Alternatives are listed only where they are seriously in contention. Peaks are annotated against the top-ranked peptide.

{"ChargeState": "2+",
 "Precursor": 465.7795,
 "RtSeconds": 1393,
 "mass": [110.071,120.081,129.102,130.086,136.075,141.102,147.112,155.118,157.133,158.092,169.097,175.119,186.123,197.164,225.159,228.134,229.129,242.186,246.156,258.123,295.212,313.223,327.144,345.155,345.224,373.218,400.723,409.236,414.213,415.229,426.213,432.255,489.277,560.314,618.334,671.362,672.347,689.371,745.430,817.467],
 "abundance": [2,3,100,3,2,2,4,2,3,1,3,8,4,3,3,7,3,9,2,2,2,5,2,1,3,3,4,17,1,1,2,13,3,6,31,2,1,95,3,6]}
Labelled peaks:
  158.092 y1-NH3
  175.119 y1
  225.159 b2-NH3
  229.129 y2-NH3
  242.186 b2
  246.156 y2
  258.123 internal AW
  295.212 b3-H2O
  313.223 b3
  327.144 internal AWS-H2O
  345.155 internal AWS
  345.224 y3
  400.723 y7-NH3++
  409.236 y7++
  415.229 y4-NH3
  432.255 y4
  618.334 y5
  671.362 y6-H2O
  672.347 y6-NH3
  689.371 y6
  817.467 y7
Peptide call: LKAWSVAR (0.99)
Formula: C43H71N13O10; Monoisotopic mass: 929.5447 Da; Precursor mass error: -0.3 ppm; Cleavages seen: 7 of 7; From protein: Albumin (ALB, P02769); Position in protein: 234-241; Measured neutral mass: 929.544 Da; Order not shown by the fragments: none

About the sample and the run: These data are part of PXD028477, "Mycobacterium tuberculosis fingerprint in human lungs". Organisms in this study: Homo sapiens and Mycobacterium tuberculosis H37Rv. Sample details: material: exhaled breath condensate; extract: total protein, trypsin digest. For digestion, trypsin was used. Instrument | Q Exactive HF-X.